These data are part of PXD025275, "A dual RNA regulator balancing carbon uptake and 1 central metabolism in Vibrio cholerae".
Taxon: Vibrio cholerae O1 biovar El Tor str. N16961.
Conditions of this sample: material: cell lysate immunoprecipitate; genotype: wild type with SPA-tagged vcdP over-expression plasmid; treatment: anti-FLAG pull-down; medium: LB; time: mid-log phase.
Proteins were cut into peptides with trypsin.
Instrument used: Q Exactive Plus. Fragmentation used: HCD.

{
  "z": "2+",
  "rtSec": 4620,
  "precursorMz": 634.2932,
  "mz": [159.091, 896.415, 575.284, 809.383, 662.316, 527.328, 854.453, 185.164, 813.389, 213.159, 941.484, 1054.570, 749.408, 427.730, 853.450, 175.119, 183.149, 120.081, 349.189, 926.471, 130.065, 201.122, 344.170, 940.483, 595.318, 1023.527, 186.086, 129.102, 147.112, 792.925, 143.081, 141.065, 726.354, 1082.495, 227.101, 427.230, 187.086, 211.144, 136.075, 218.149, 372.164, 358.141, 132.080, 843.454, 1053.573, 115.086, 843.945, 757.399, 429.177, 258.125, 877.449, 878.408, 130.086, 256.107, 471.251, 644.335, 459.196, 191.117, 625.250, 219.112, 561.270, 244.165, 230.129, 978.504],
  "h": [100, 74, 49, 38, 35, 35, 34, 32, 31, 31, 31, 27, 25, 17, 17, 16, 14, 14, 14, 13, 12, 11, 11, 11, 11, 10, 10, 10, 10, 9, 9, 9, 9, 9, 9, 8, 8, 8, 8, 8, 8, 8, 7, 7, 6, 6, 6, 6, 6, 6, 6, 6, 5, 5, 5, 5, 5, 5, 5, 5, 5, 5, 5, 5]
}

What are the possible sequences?
GGAWSFSPEMAK
Reliability: confident

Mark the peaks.
159.091 -> imm. W, 896.415 -> y8, 575.284 -> y5, 809.383 -> y7, 662.316 -> y6, 120.081 -> imm. F, 349.189 -> y3, 201.122 -> y2-NH3, 344.170 -> a4, 186.086 -> b3, 129.102 -> y1-H2O, 147.112 -> y1, 1082.495 -> y9, 227.101 -> internal PE, 218.149 -> y2, 372.164 -> b4, 358.141 -> internal PEM, 429.177 -> internal PEMA, 878.408 -> y8-H2O, 130.086 -> y1-NH3, 459.196 -> b5